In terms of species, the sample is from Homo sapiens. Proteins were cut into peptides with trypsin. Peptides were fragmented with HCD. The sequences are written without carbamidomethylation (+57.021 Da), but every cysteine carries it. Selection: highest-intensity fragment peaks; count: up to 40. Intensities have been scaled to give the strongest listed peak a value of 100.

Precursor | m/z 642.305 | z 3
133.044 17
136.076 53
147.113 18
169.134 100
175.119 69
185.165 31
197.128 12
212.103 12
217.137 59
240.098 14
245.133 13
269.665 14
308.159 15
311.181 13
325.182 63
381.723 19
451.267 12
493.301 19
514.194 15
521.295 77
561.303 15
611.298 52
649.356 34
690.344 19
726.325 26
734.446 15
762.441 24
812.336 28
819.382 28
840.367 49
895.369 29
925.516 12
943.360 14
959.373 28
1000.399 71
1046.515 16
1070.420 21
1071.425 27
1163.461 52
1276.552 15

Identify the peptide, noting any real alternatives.
* IRNHQLYCNDCYLR (prob. 0.99)

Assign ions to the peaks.
ion	m/z
y1	175.119
y3	451.267
y4	611.298
y5	726.325
y6	840.367
y7	1000.399
y8	1163.461
y9	1276.552
b4	521.295
b5	649.356
b5^2	325.182
b6	762.441
b6^2	381.723
a4	493.301
a6	734.446
Imm-C(cam)	133.044
Imm-Y	136.076

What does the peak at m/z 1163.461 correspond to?
Assignment for m/z 1163.461: y8, i.e. the last 8 residues (YCNDCYLR), charge 1+.

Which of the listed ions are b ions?
b4, b5 and b6.

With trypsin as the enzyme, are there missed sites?
Yes, 1: after R2.